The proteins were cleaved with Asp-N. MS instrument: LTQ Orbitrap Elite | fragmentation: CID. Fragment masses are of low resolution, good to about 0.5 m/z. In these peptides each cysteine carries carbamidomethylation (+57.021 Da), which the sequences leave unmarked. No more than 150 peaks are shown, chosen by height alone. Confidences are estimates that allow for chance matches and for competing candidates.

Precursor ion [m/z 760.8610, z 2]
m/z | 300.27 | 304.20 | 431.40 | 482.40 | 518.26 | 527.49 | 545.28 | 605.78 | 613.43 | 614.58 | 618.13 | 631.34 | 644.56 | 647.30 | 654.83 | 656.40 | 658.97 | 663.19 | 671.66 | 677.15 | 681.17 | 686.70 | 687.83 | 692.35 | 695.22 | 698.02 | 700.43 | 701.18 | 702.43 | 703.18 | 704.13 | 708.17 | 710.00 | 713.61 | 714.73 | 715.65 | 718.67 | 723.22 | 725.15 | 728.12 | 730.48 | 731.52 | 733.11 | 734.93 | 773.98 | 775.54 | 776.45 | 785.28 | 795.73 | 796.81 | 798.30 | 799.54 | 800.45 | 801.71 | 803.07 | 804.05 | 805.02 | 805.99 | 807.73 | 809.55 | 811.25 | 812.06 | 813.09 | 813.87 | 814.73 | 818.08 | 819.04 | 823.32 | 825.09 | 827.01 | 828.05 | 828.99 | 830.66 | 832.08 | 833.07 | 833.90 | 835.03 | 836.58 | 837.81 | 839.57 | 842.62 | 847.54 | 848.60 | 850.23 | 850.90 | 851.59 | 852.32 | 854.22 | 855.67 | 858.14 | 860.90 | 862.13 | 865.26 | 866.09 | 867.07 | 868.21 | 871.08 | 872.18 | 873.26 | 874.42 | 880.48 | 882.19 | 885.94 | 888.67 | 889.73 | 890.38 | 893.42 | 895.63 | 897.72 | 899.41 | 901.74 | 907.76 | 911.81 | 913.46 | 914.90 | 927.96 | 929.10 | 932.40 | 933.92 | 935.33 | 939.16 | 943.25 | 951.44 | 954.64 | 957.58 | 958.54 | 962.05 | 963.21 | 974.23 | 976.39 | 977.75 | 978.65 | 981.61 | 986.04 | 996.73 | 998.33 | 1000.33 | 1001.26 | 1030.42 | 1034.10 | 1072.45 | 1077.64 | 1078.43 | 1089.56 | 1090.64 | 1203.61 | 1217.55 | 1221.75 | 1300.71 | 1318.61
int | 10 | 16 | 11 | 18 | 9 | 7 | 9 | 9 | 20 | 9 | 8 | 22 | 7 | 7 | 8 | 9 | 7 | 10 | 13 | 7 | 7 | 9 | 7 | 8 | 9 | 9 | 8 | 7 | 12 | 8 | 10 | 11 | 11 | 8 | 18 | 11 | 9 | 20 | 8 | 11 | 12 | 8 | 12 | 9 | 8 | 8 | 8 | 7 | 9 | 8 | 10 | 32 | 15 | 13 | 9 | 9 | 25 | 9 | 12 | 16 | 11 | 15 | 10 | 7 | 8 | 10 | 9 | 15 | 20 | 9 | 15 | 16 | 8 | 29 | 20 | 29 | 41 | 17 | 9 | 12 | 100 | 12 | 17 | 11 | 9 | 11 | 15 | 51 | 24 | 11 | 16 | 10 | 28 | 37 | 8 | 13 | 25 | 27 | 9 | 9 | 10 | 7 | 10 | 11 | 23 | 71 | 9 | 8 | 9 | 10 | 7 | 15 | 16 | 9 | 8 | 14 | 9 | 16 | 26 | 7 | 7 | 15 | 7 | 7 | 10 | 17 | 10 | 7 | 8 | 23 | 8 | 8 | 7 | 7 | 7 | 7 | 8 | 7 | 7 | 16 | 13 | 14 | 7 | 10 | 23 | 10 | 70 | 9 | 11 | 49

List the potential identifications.
DALMSIDTELQTPS
Probability correct: 99%

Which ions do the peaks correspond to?
300.27 (b_3); 304.20 (y_3); 518.26 (b_5); 545.28 (y_5); 631.34 (b_6); 890.38 (y_8); 976.39 (b_9); 1089.56 (b_10); 1090.64 (y_10); 1217.55 (b_11); 1318.61 (b_12)

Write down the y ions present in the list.
y3, y5, y8 and y10.

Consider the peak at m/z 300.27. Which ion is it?
The signal at m/z 300.27 corresponds to b_3, namely the first 3 residues (DAL), charge 1+.

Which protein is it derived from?
Multifunctional protein ura1 (ura1, Q09794), residues 874 to 887.

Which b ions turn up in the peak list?
b3, b5, b6, b9, b10, b11 and b12.